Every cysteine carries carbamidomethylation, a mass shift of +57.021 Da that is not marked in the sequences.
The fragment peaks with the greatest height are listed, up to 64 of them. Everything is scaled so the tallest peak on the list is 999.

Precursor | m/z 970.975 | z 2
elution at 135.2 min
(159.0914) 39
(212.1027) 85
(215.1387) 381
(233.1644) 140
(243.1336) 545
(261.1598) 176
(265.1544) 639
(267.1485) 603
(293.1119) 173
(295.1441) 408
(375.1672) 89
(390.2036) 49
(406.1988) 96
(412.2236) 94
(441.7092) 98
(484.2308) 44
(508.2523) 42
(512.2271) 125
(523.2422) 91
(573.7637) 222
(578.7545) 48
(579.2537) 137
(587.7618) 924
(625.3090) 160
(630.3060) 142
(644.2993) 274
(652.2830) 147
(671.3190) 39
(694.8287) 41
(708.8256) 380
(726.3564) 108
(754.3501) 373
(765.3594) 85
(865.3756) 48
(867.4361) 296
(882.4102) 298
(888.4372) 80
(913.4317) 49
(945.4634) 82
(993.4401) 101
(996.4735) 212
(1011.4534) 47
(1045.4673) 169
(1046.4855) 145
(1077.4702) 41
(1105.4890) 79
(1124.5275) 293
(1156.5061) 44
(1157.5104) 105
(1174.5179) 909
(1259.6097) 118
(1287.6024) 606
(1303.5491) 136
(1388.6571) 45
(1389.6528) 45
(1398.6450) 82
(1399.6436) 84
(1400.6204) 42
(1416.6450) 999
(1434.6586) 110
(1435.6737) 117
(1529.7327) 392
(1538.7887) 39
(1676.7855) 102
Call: IEPNYHLEQYEIFFV [50%]; else IEPNYHIEQYEIFFV [50%]
These differ only by I and L, which have the same mass.
Fragment assignments (top candidate):
(159.0914) 39 = ?
(212.1027) 85 = internal PN
(215.1387) 381 = a2
(233.1644) 140 = internal IF-CO
(243.1336) 545 = b2
(261.1598) 176 = internal IF
(265.1544) 639 = y2
(267.1485) 603 = internal FF-CO
(293.1119) 173 = internal YE
(295.1441) 408 = internal FF
(375.1672) 89 = internal PNY
(390.2036) 49 = internal EIF
(406.1988) 96 = internal YEI
(412.2236) 94 = y3
(441.7092) 98 = ?
(484.2308) 44 = ?
(508.2523) 42 = internal HLEQ
(512.2271) 125 = internal PNYH
(523.2422) 91 = ?
(573.7637) 222 = ?
(578.7545) 48 = ?
(579.2537) 137 = ?
(587.7618) 924 = ?
(625.3090) 160 = internal PNYHL
(630.3060) 142 = ?
(644.2993) 274 = b10++
(652.2830) 147 = ?
(671.3190) 39 = ?
(694.8287) 41 = ?
(708.8256) 380 = b11++
(726.3564) 108 = a6
(754.3501) 373 = b6
(765.3594) 85 = b12++
(865.3756) 48 = ?
(867.4361) 296 = b7
(882.4102) 298 = ?
(888.4372) 80 = ?
(913.4317) 49 = ?
(945.4634) 82 = y7
(993.4401) 101 = ?
(996.4735) 212 = b8
(1011.4534) 47 = ?
(1045.4673) 169 = ?
(1046.4855) 145 = ?
(1077.4702) 41 = ?
(1105.4890) 79 = ?
(1124.5275) 293 = b9
(1156.5061) 44 = ?
(1157.5104) 105 = ?
(1174.5179) 909 = ?
(1259.6097) 118 = a10
(1287.6024) 606 = b10
(1303.5491) 136 = ?
(1388.6571) 45 = ?
(1389.6528) 45 = ?
(1398.6450) 82 = b11-H2O
(1399.6436) 84 = b11-H2O M+1
(1400.6204) 42 = ?
(1416.6450) 999 = b11
(1434.6586) 110 = ?
(1435.6737) 117 = ?
(1529.7327) 392 = b12
(1538.7887) 39 = ?
(1676.7855) 102 = b13

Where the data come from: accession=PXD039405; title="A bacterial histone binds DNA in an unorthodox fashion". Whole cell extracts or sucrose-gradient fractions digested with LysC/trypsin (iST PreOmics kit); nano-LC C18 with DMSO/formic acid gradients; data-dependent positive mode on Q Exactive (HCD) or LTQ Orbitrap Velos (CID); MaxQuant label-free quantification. Sample details: organism: Bdellovibrio bacteriovorus; material: cells; extract: whole cell extract; method: Q Exactive, HCD, 120 min gradient. The proteins were cleaved with trypsin. MS2 fragmentation method: HCD.